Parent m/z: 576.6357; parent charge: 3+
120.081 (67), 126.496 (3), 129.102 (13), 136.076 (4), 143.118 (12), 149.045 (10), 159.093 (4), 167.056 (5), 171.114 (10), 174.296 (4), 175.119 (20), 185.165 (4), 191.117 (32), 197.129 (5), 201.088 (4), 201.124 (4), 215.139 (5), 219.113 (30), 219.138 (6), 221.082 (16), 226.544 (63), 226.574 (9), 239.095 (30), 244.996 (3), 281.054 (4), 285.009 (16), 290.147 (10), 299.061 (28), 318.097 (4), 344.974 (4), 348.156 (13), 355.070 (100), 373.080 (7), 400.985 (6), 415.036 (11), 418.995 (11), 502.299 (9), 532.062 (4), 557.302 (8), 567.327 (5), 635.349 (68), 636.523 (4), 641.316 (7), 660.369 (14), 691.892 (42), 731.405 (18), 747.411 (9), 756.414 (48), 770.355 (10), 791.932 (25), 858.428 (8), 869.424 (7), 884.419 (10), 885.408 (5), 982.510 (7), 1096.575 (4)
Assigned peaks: 175.12 is y1+ | 290.15 is y2+ | 502.30 is y4+ | 660.37 is y6+ | 731.41 is y7+ | 318.10 is b3+ | 884.42 is b8+
Call: SDDPVKNQIASALVDR (fairly high, 90%)
Modifications: none | Formula: C72H122N22O27 | Theoretical neutral mass: 1726.8850 Da | Precursor mass error: +0.2 ppm | Matched intensity: 10% | Protein match: Phospholipase (FOMPIDRAFT_1039435, S8ER13) | Precursor neutral mass: 1726.885 Da | Order not fixed by the main ion series: S1-D3, P4-Q8, S11-A12, L13-V14

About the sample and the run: This sample is of Fomitopsis pinicola origin. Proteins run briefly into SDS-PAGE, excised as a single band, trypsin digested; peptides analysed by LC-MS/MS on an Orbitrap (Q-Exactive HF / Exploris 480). The sample was digested using trypsin. Instrument of acquisition: Orbitrap Exploris 480.